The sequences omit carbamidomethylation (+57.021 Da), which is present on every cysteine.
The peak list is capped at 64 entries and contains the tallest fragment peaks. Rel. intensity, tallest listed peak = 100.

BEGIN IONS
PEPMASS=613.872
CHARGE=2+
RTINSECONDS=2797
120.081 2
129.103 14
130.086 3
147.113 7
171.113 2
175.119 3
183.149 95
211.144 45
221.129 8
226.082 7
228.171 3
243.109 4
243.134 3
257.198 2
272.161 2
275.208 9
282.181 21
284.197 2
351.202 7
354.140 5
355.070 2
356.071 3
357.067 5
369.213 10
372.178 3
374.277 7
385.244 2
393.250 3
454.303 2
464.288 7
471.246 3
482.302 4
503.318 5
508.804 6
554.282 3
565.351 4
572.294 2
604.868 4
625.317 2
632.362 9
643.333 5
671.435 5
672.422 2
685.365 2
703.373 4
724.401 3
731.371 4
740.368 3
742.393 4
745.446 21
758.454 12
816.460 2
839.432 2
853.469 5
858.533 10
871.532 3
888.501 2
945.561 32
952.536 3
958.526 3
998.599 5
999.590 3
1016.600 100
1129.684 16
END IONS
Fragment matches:
y1 +K: 147.113
y2 +K: 275.208
y3 +V: 374.277
y4 +E: 503.318
y5 +E: 632.362
y6 +L: 745.446
y7 +I: 858.533
y8 +S: 945.561
y9 +A: 1016.600
y9++: 508.804
y10 +I: 1129.684
y10++: 565.351
b2 +PI: 211.144
b3 +A: 282.181
b4 +S: 369.213
b5 +I: 482.302
b8 +LEE: 853.469
b9 +V: 952.536
y1-H2O: 129.103
y1-NH3: 130.086
y2-H2O: 257.198
b4-H2O: 351.202
b5-H2O: 464.288
a2: 183.149
a5: 454.303
precursor-H2O++: 604.868
internal-VK: 228.171
internal-LE: 243.134
internal-IAS: 272.161
internal-LEE: 372.178
internal-IASI: 385.244
internal-LEEV: 471.246
Ranked matches:
- PIASILEEVKK [99%]
Theoretical neutral mass: 1225.7282 Da
Matched intensity: 79%
Cleavages seen: 10 of 10
Precursor neutral mass: 1225.729 Da
Order not fixed by the main ion series: none

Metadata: Sample origin: Homo sapiens. Cleavage enzyme: trypsin. Method used for fragmentation: HCD.